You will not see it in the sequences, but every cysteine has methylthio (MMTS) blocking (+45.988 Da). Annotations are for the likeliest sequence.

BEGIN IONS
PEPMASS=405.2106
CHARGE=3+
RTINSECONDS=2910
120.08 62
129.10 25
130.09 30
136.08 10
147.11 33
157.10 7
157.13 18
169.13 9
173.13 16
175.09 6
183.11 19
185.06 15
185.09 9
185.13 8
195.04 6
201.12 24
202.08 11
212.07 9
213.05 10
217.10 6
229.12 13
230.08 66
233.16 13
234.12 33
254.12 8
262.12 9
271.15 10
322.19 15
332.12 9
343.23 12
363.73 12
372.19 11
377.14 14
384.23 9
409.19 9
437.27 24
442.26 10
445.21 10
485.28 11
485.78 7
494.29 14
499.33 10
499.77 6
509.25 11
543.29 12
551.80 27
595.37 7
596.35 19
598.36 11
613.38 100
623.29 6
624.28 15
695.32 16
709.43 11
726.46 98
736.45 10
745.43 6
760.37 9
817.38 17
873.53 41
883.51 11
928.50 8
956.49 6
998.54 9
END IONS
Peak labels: 120.08 (imm F) | 129.10 (y1-H2O) | 130.09 (y1-NH3) | 147.11 (y1) | 169.13 (a2) | 372.19 (y10^3+) | 409.19 (y7^2+) | 509.25 (y9^2+) | 817.38 (y7)
Possible peptides:
- VPSIGHEFAEK - 0.99
Modifications: none | Chemical formula: C55H84N14O17 | Calculated mass: 1212.6139 Da | Matched intensity: 19% | Bond coverage: 4 of 10 | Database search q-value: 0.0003 | Protein: Uncharacterized protein (AXG93_1823s1020, A0A176VWK6) | Protein positions: 319-329 | Taxon: Marchantia polymorpha | Order not fixed by the main ion series: S3-I4, G5-E10
Another precursor seems to contribute: LDNFINRPVK (3+, m/z 405.90): 229.12 (b2) | 343.23 (y3) | 499.33 (y4) | 613.38 (y5) | 726.46 (y6) | 873.53 (y7)

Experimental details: The material is from Marchantia polymorpha. The protein sample was treated with trypsin for digestion. Measured on Orbitrap Exploris 480 (HCD).